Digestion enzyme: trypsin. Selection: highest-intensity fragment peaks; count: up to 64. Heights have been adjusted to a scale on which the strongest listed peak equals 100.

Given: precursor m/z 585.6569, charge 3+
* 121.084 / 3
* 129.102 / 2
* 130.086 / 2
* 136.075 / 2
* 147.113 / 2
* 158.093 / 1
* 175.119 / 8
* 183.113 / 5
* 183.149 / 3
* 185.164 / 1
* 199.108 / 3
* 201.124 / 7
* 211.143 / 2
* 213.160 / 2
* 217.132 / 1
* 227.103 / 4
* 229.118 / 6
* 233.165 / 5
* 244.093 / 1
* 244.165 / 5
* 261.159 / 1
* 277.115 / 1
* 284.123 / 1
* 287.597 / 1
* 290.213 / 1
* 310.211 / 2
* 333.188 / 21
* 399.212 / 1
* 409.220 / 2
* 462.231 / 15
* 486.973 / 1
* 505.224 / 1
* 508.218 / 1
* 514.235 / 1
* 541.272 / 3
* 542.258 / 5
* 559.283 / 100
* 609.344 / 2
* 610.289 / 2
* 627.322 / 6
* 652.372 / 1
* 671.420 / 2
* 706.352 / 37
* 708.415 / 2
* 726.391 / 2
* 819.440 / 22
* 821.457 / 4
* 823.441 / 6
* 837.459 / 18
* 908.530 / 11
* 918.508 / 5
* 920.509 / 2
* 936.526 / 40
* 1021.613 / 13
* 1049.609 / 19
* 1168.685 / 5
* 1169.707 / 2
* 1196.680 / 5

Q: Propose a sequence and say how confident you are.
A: LDQNRPLVIFPEGTR [99%]

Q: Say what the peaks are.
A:
m/z 175.119: y(1)
m/z 333.188: y(3)
m/z 462.231: y(4)
m/z 559.283: y(5)
m/z 706.352: y(6)
m/z 819.440: y(7)
m/z 918.508: y(8)
m/z 229.118: b(2)
m/z 627.322: b(5)
m/z 837.459: b(7)
m/z 936.526: b(8)
m/z 1049.609: b(9)
m/z 1196.680: b(10)
m/z 158.093: y(1)-NH3
m/z 541.272: y(5)-H2O
m/z 542.258: y(5)-NH3
m/z 610.289: b(5)-NH3
m/z 201.124: a(2)
m/z 908.530: a(8)
m/z 1021.613: a(9)
m/z 1168.685: a(10)
m/z 183.149: int PL-CO
m/z 185.164: int LV-CO
m/z 199.108: int PE-CO
m/z 211.143: int PL
m/z 213.160: int LV
m/z 227.103: int PE
m/z 233.165: int IF-CO
m/z 244.093: int DQ
m/z 261.159: int IF
m/z 284.123: int PEG
m/z 310.211: int PLV
m/z 399.212: int QNR
m/z 514.235: int DQNR

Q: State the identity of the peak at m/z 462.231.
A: The ion y(4) gives the peak at m/z 462.231; it corresponds to the last 4 residues (EGTR), charge 1+.

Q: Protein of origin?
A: 1-acyl-sn-glycerol-3-phosphate acyltransferase (plsC, O25903, Helicobacter pylori), residues 136 to 150.

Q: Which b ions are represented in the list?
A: b2, b5, b7, b8, b9 and b10.